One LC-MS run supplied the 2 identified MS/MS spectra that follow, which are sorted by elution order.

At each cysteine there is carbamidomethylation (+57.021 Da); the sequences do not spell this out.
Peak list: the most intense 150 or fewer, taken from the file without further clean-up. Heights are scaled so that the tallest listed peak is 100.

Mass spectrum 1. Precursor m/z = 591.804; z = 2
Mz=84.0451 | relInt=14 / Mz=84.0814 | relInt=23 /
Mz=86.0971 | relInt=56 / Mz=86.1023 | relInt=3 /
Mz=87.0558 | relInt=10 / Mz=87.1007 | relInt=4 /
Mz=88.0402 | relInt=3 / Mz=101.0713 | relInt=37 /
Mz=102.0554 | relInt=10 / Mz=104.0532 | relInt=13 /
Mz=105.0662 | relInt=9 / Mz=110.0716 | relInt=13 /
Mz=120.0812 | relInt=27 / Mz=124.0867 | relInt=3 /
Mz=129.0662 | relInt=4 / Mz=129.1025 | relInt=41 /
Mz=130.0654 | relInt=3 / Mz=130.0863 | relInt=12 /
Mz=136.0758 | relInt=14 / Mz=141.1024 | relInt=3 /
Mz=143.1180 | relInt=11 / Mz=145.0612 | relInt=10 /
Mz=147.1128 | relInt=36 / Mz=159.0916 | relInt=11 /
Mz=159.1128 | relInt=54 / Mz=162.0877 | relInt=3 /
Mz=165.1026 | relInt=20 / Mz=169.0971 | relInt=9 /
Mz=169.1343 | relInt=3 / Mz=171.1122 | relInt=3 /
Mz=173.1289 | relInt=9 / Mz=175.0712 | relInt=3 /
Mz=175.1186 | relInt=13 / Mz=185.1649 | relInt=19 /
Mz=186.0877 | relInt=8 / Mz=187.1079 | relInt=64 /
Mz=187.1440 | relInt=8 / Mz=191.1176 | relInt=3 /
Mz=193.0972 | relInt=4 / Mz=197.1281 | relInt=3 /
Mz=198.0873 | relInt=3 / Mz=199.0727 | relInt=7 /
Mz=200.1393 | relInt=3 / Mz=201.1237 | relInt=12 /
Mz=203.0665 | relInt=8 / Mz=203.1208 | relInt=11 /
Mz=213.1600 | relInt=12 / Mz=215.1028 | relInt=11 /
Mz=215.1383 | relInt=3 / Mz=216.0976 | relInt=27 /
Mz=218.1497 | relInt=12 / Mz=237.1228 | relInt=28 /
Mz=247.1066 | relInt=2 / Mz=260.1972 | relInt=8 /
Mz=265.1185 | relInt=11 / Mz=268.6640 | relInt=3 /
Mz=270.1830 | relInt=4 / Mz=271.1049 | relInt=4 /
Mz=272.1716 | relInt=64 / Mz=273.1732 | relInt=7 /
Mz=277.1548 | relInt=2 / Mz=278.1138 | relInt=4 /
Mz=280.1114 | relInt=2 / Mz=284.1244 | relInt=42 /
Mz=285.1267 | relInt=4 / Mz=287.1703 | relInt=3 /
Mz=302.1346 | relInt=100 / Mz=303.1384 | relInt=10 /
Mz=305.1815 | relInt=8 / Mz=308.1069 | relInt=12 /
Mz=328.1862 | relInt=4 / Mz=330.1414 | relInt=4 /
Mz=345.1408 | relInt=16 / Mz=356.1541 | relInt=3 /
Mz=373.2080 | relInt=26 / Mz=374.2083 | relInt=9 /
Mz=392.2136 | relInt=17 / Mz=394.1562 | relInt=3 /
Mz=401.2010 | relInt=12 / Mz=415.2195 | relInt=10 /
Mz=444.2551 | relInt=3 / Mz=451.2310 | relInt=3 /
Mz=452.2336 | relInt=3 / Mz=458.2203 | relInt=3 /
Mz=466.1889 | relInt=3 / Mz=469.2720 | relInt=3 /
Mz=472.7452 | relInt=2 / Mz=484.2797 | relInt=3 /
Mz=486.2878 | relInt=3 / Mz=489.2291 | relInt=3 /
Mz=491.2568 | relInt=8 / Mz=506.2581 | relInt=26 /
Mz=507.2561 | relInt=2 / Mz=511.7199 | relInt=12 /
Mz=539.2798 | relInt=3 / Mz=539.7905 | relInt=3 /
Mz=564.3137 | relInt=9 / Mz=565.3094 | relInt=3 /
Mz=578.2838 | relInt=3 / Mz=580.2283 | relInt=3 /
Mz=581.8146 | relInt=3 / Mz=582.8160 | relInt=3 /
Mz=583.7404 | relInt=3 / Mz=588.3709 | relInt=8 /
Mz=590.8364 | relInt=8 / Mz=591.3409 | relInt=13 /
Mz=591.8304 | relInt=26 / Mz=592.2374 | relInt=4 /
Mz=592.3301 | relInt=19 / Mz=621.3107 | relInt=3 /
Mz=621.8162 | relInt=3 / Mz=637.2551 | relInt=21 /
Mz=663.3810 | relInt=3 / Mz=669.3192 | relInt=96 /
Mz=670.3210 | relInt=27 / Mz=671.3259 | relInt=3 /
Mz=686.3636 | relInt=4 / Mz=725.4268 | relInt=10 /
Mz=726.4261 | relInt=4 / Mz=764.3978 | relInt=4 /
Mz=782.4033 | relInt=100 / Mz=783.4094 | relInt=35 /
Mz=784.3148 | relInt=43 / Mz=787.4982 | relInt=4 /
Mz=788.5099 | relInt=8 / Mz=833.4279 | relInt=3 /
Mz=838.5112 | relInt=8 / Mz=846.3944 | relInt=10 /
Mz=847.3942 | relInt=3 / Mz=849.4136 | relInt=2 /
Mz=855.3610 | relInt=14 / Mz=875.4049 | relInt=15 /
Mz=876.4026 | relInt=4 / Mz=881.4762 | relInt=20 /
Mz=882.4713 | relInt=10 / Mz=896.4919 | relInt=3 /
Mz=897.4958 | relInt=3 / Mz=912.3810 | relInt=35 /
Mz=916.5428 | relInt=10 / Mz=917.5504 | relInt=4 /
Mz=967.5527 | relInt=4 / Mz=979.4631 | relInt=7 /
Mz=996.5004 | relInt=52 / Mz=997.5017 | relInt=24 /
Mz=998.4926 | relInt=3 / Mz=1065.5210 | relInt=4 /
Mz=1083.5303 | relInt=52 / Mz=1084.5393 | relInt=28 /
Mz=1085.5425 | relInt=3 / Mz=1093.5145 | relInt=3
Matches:
#1 VSDVLYNSSAK (0.99)
Modified residues: none
Peak assignments: 84.08 imm. K-NH3, 86.10 imm. L/I, 87.06 imm. N, 87.10 imm. L/I+i, 88.04 imm. D, 129.10 y1-H2O, 130.09 y1-NH3, 136.08 imm. Y, 147.11 y1, 159.11 a2, 169.10 b2-H2O, 175.07 int(SS), 185.16 int(VL-CO), 187.11 b2, 200.14 y2-H2O, 201.12 y2-NH3, 203.07 int(SD), 213.16 int(VL), 215.10 int(DV), 218.15 y2, 277.15 int(LY), 278.11 int(YN), 284.12 b3-H2O, 285.13 b3-H2O+i, 287.17 y3-H2O, 302.13 b3, 303.14 b3+i, 305.18 y3, 328.19 int(DVL), 373.21 a4, 374.21 a4+i, 392.21 y4, 401.20 b4, 415.22 int(SDVL), 489.23 y5-NH3, 506.26 y5, 669.32 y6, 670.32 y6+i, 671.33 y6+2i, 764.40 y7-H2O, 782.40 y7, 783.41 y7+i, 881.48 y8, 979.46 y9-NH3, 996.50 y9, 997.50 y9+i, 1065.52 y10-H2O, 1083.53 y10, 1084.54 y10+i, 1085.54 y10+2i

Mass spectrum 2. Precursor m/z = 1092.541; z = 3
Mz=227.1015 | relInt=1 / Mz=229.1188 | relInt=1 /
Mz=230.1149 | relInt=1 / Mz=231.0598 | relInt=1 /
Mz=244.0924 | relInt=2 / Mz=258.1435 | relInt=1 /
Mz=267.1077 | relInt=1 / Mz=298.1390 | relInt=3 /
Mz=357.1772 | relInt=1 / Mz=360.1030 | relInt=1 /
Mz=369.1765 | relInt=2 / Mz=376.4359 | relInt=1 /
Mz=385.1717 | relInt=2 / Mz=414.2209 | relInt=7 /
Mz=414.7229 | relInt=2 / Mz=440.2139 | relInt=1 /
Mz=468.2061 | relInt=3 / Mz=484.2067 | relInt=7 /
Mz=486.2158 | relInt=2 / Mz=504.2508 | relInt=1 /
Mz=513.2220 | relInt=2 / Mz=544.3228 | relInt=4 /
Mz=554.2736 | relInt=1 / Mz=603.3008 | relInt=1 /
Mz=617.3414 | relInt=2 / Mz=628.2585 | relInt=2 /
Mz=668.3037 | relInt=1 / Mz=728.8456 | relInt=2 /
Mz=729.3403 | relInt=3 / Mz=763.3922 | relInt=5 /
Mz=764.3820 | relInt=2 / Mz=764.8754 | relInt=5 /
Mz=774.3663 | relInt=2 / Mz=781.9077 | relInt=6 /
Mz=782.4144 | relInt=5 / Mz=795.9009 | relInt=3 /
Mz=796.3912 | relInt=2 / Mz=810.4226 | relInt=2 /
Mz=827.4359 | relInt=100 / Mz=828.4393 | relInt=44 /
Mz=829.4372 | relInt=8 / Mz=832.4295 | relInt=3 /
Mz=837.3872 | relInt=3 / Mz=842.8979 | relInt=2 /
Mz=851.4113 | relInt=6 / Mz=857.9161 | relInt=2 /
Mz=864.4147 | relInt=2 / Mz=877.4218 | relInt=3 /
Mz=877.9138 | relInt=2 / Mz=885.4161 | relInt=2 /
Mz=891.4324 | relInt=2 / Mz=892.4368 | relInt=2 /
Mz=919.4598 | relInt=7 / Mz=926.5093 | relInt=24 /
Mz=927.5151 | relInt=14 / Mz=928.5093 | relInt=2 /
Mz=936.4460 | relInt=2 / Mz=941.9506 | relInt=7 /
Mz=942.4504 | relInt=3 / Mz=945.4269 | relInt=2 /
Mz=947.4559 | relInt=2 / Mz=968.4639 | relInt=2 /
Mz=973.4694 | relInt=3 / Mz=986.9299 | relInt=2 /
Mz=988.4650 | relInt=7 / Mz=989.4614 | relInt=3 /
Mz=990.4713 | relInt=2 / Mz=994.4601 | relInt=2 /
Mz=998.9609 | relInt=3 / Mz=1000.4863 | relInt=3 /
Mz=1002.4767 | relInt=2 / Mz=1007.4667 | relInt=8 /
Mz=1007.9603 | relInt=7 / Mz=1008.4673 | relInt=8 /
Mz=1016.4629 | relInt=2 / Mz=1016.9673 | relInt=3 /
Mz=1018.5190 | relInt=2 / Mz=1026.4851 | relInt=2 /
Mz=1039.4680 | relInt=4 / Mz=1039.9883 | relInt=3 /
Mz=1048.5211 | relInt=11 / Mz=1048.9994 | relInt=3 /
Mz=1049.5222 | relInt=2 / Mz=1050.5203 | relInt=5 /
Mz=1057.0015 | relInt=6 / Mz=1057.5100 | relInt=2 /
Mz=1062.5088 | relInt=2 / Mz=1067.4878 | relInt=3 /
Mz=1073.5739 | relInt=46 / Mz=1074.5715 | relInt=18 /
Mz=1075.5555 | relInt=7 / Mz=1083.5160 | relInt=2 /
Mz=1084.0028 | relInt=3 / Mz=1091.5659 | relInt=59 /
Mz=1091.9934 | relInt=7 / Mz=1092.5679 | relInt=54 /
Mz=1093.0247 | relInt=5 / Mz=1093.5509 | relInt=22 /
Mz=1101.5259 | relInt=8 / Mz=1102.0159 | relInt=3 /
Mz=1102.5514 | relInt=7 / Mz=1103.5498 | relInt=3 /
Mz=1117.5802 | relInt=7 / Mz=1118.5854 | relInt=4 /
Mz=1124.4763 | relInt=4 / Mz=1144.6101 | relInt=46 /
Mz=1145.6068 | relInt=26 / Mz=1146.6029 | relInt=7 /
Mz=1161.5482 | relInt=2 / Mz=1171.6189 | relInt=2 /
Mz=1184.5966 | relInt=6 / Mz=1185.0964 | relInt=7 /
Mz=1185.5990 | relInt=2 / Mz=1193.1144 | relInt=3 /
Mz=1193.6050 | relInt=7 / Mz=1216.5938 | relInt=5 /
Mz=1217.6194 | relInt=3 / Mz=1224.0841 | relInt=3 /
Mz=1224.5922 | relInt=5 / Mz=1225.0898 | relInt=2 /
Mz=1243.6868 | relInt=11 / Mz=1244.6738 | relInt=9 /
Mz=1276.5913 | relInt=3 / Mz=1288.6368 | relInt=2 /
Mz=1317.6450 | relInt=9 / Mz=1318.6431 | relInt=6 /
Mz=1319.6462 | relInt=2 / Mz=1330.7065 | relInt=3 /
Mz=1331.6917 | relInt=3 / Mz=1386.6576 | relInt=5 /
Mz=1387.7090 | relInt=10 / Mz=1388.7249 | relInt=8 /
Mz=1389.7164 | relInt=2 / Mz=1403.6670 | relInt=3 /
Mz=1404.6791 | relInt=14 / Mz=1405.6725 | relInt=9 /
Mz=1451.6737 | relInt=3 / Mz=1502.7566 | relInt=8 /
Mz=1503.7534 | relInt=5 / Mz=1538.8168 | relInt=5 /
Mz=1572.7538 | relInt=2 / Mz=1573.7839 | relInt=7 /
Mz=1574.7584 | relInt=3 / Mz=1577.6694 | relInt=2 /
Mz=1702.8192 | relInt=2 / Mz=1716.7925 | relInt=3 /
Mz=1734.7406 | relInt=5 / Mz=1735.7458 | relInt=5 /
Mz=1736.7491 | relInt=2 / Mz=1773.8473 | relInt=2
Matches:
#1 TDTPAPPTHALSQSPAEADGSVAFVPGEAQVAR as its M+1 isotope (0.90)
Modified residues: none
Peak assignments: 244.09 int(ADG), 258.14 int(SVA), 298.14 int(PAE), 357.18 y7-NH3²⁺, 369.18 int(PAEA), 385.17 int(DTPA), 414.22 y8²⁺, 414.72 y8²⁺+i, 468.21 b5-H2O, 484.21 int(PAEAD), 486.22 b5, 544.32 y5, 617.34 int(PPTHAL), 810.42 y8-NH3, 827.44 y8, 828.44 y8+i, 829.44 y8+2i, 842.90 b17-NH3²⁺, 851.41 b17²⁺, 926.51 y9, 927.52 y9+i, 1007.47 b21-H2O²⁺, 1007.96 b21-H2O²⁺+i, 1008.47 b21-H2O²⁺+2i, 1016.46 b21²⁺, 1016.97 b21²⁺+i, 1057.00 b22-H2O²⁺, 1057.51 b22-H2O²⁺+i, 1073.57 y10, 1074.57 y10+i, 1101.53 b23²⁺, 1102.55 b11, 1103.55 b11+i, 1144.61 y11, 1145.61 y11+i, 1146.60 y11+2i, 1224.59 b25²⁺, 1225.09 b25²⁺+i, 1243.69 y12, 1317.65 b13, 1318.64 b13+i, 1319.65 b13+2i, 1330.71 y13, 1386.66 b14-H2O, 1387.71 y14, 1404.68 b14, 1405.67 b14+i, 1502.76 y15, 1503.75 y15+i, 1572.75 b16, 1573.78 y16, 1702.82 y17, 1773.85 y18

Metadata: Source species: Homo sapiens. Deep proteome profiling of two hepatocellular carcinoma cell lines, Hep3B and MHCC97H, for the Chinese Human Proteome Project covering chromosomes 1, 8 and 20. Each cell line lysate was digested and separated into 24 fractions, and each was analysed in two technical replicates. Recorded for this sample: run type: fraction series; strain: Hep3B; material: cells; health: hepatocellular carcinoma; method: Q Exactive, data-dependent LC-MS/MS; fraction: fraction 2. Frag. method: HCD.